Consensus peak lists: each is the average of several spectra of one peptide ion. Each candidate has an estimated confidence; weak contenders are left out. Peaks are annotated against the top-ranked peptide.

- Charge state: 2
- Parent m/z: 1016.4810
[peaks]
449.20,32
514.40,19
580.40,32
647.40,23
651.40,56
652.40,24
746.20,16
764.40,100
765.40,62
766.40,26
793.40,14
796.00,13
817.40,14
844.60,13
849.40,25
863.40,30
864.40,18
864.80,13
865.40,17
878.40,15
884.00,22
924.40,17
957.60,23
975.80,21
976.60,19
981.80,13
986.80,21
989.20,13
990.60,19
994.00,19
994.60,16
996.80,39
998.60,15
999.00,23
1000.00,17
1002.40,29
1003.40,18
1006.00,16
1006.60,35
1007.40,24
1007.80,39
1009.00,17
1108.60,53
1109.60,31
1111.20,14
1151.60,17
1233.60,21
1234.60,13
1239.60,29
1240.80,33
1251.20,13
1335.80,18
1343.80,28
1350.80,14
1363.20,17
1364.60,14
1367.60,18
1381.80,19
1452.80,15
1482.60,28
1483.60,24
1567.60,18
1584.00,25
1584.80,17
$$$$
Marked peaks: 580.40: y_5; 651.40: y_6 +A; 764.40: y_7 +L; 863.40: y_8 +V; 994.60: y_9 +M; 1108.60: y_10 +N; 1239.60: y_11 +M; 1367.60: y_12 +Q; 1482.60: y_13 +D; 793.40: b_7; 924.40: b_8 +M; 1381.80: b_12; 1452.80: b_13 +A; 647.40: b_6-H2O; 1151.60: b_10-H2O; 1364.60: b_12-NH3; 449.20: y_4 or b_4; 1007.80: p-H2O++; 652.40: y_6 isotope; 765.40: y_7 isotope; 864.40: y_8 isotope; 1109.60: y_10 isotope; 1483.60: y_13 isotope
Rank 1: FTSLTDQMNMVLAMSNTK, high
Mods: none; Molecular formula: C85H142N22O29S3; Matched intensity: 47%; Cleavages seen: 9 of 17

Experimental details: This sample is of Danio rerio origin. Fragmentation = CID. Fragment tolerance: 0.5 m/z.